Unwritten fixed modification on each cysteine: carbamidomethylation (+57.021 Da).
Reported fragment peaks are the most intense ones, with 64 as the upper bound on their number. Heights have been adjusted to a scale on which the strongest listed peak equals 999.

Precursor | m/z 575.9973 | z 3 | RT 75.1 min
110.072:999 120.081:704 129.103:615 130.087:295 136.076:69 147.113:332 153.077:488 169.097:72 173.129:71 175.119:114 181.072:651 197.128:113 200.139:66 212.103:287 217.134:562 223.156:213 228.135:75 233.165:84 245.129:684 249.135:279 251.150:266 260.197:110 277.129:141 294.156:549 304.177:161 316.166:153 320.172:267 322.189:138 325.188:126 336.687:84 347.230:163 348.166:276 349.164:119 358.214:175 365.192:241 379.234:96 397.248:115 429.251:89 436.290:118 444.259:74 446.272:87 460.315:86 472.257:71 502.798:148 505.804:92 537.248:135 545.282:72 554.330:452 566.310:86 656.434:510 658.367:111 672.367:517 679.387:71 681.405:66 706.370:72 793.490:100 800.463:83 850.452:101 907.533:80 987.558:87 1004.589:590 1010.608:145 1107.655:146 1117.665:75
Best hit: [Carbamyl]-HLAPFLPNHPVISLK
Estimated confidence: 99%
Modifications: carbamylation on the N-terminus
Calculated monoisotopic mass: 1724.9726 Da
Error: -1.5 ppm
Intensity explained: 68%
Fragment assignments: imm H = 110.072 | imm F = 120.081 | y1-H2O = 129.103 | y1-NH3 = 130.087 | y1 = 147.113 | a1 = 153.077 | internal-AP = 169.097 | b1 = 181.072 | internal-PV = 197.128 | internal-PN = 212.103 | internal-PF-CO = 217.134 | internal-PF = 245.129 | y2 = 260.197 | b2 = 294.156 | internal-APF = 316.166 | internal-LPN = 325.188 | y3 = 347.230 | internal-PNH = 349.164 | internal-PFL = 358.214 | b3 = 365.192 | y7++ = 397.248 | internal-LAPF = 429.251 | y4 = 460.315 | internal-FLPN = 472.257 | y9++ = 502.798 | internal-PNHPV = 545.282 | y6 = 656.434 | internal-PNHPVI = 658.367 | y12++ = 681.405 | internal-PFLPNH = 706.370 | y7 = 793.490 | y8 = 907.533 | y9-NH3 = 987.558 | y9 = 1004.589 | y10 = 1117.665

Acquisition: Sample from Homo sapiens. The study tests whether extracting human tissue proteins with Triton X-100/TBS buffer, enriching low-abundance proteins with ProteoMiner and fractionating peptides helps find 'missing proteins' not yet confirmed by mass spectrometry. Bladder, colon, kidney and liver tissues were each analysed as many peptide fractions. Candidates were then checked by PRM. Sample conditions: material: liver tissue; method: LC-MS/MS, Q Exactive HF. Proteolytic enzyme: trypsin. The fragmentation method was HCD.